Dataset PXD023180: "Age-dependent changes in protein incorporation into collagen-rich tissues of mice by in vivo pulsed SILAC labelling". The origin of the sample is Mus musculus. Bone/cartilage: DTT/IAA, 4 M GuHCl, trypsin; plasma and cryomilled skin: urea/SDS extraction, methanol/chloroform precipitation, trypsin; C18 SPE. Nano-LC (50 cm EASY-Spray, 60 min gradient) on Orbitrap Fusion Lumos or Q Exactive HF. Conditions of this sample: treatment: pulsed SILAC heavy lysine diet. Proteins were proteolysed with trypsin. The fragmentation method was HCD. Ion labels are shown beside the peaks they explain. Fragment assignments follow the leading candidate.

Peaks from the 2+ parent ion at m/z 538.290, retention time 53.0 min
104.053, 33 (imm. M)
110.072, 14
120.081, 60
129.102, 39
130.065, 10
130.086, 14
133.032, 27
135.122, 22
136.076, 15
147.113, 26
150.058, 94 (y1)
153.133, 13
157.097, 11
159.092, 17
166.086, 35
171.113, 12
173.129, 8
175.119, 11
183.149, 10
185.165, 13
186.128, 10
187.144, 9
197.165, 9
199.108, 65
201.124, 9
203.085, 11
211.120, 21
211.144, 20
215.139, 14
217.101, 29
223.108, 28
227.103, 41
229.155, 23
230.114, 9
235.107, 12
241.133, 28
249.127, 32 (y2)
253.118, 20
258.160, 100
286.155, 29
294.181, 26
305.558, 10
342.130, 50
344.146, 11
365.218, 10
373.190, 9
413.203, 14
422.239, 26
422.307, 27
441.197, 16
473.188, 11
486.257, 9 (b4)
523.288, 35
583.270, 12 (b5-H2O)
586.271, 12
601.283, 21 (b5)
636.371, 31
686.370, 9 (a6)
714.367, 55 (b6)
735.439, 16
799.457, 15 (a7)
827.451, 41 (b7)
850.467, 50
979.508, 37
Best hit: KLEDDILVM
Confidence in the match: 99%
Mods: none
Chemical formula: C47H82N10O16S
Monoisotopic mass: 1074.5631 Da
Cleavages seen: 5 of 8
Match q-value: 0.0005